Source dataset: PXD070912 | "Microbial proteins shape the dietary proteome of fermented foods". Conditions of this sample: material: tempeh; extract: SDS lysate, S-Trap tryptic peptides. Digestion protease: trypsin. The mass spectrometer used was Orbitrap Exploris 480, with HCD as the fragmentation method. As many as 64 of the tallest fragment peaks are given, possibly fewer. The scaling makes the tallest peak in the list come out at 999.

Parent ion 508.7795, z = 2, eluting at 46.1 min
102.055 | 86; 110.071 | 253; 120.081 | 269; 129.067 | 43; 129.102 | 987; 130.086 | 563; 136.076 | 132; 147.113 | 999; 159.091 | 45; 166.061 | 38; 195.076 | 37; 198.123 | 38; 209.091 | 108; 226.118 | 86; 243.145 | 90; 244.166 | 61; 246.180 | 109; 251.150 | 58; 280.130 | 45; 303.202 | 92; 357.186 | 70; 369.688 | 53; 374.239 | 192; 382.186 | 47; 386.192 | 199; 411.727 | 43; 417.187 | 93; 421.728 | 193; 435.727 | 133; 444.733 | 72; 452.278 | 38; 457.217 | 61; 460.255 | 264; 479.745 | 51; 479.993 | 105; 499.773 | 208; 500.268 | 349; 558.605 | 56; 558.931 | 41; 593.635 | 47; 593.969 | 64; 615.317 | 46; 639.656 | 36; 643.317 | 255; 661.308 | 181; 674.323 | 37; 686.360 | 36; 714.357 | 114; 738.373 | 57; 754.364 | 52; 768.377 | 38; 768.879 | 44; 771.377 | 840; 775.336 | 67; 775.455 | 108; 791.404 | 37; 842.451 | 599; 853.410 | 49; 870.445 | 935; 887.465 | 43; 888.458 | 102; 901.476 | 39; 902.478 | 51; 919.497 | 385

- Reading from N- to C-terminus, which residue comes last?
  Lysine (K).

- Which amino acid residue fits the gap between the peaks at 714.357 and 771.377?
  Spacing 57.020 -> glycine (G), residue mass 57.021.

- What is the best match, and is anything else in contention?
  PPRYEAGVK
ID confidence: very strong

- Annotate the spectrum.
  y1+ = 147.113, y2+ = 246.180, y3+ = 303.202, y4+ = 374.239, y7++ = 411.727, y8+ = 919.497, y8++ = 460.255, b5+ = 643.317, b6+ = 714.357, b7+ = 771.377, b7++ = 386.192, b8+ = 870.445, b8++ = 435.727, y1-H2O+ = 129.102, y1-NH3+ = 130.086, y8-NH3+ = 902.478, a6+ = 686.360, a8+ = 842.451, prec-H2O++ = 499.773, prec-NH3++ = 500.268, int. AG = 129.067, int. PRYEAG = 674.323, immonium E = 102.055, immonium Y = 136.076